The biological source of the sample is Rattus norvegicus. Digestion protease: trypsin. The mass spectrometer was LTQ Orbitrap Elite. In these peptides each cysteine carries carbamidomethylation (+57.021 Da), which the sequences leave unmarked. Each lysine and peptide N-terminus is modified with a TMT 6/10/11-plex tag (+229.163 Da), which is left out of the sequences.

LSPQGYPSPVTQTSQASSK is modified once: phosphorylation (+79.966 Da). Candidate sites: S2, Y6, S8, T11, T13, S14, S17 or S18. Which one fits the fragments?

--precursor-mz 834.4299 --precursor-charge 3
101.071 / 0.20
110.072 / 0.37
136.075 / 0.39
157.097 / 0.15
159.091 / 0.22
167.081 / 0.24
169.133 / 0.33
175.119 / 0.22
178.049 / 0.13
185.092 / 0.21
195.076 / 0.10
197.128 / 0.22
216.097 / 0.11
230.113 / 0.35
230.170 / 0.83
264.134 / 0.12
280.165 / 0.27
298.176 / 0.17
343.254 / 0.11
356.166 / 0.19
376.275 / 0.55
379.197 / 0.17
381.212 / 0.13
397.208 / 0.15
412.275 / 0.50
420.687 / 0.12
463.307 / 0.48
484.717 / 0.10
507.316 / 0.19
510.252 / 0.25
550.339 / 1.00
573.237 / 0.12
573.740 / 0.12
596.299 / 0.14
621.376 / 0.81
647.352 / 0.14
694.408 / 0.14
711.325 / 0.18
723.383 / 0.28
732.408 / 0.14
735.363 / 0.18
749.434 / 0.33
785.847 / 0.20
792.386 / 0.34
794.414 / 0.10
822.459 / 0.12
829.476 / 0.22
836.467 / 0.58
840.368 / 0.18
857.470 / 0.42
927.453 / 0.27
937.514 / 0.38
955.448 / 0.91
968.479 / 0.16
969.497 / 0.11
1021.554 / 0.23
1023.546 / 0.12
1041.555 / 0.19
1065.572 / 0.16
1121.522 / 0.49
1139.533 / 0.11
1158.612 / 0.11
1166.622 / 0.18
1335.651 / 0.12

S2 carries the modification: LS[+79.9663]PQGYPSPVTQTSQASSK. Ion evidence (b2 at 510.252, b4 at 735.363 and b5 at 792.386) fits S2, not Y6. A modification at S2 accounts for b2 at 510.252, b5 at 792.386 and b6 at 955.448, whereas one at S8 does not. There is a fit between b2 at 510.252, b5 at 792.386 and b6 at 955.448 and S2, and none between b2 at 510.252, b5 at 792.386 and b6 at 955.448 and T11.

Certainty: 99%
Peaks accounted for: 101.071 (imm(Q)), 136.075 (imm(Y)), 157.097 (int(PS-CO)), 167.081 (int(PS-H2O)), 169.133 (int(PV-CO)), 185.092 (int(PS)), 197.128 (int(PV)), 216.097 (int(SQ)), 230.113 (int(TQ)), 230.170 (intact tag), 280.165 (int(PVT-H2O)), 298.176 (int(PVT)), 343.254 (b1), 376.275 (y1), 381.212 (int(PSPV)), 412.275 (b2-H3PO4), 463.307 (y2), 510.252 (b2), 550.339 (y3), 621.376 (y4), 694.408 (b5-H3PO4), 732.408 (y5-NH3), 735.363 (b4), 749.434 (y5), 792.386 (b5), 836.467 (y6), 857.470 (b6-H3PO4), 927.453 (a6), 937.514 (y7), 955.448 (b6), 1041.555 (b8-H3PO4), 1065.572 (y8), 1121.522 (b8-H2O), 1139.533 (b8), 1166.622 (y9), 1335.651 (b10)